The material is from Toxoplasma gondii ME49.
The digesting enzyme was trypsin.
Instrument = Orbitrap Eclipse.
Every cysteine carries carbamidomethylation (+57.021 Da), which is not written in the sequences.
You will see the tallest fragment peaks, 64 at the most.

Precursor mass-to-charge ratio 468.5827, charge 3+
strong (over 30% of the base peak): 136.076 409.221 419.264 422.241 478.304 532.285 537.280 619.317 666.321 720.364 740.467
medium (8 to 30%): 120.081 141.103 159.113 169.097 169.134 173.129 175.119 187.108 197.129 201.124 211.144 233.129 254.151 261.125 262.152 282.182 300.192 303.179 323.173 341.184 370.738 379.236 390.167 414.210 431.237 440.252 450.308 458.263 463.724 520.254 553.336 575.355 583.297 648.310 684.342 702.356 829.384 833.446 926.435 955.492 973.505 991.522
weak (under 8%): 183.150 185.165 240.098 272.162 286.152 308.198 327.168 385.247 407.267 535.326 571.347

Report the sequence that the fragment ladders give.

The uncharged mass of the precursor at m/z 468.5827 (3+) is 1402.726 Da.

From a start of water plus a proton (19.018), the y ions read from the C-terminal end:
y1 175.119: +156.101 = R
y2 262.152: +87.033 = S
y3 409.221: +147.069 = F
y4 537.280: +128.059 = Q
y5 666.321: +129.041 = E
y6 829.384: +163.063 = Y
y7 926.435: +97.051 = P
MH+ - last y ion: 477.30 = a stretch of undetermined residues

b series from the N-terminal end, starting value H+ (1.007):
b2 169.097: +168.090 = a gap that could be A + P
b3 282.182: +113.085 = L/I
b4 379.236: +97.054 = P
b5 478.304: +99.068 = V
b6 575.355: +97.051 = P

Putting the steps together: (168.090 Da)LPVPYEQFSR. This is not a full sequence. I and L are not distinguished.

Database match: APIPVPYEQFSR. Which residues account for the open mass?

AP weighs 168.090, for the gap of 168.090.
Its calculated mass is 1402.725 Da, and the precursor gives 1402.726.

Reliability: 99%
Fragment ions: 175.119 y1 +R | 262.152 y2 +S | 409.221 y3 +F | 537.280 y4 +Q | 666.321 y5 +E | 829.384 y6 +Y | 926.435 y7 +P | 463.724 y7²⁺ | 169.097 b2 +AP | 282.182 b3 +I | 379.236 b4 +P | 478.304 b5 +V | 575.355 b6 +P | 520.254 y4-NH3 | 648.310 y5-H2O | 141.103 a2 | 450.308 a5 | 308.198 int PIP | 390.167 int PYE | 407.267 int PIPV | 120.081 F immonium | 136.076 Y immonium
Another precursor seems to contribute: LSVLSAITSTQQR (3+, m/z 468.60): 201.124 b2 | 300.192 b3 | 303.179 y2 | 431.237 y3 | 532.285 y4 | 571.347 b6 | 619.317 y5 | 720.364 y6 | 833.446 y7 | 991.522 y9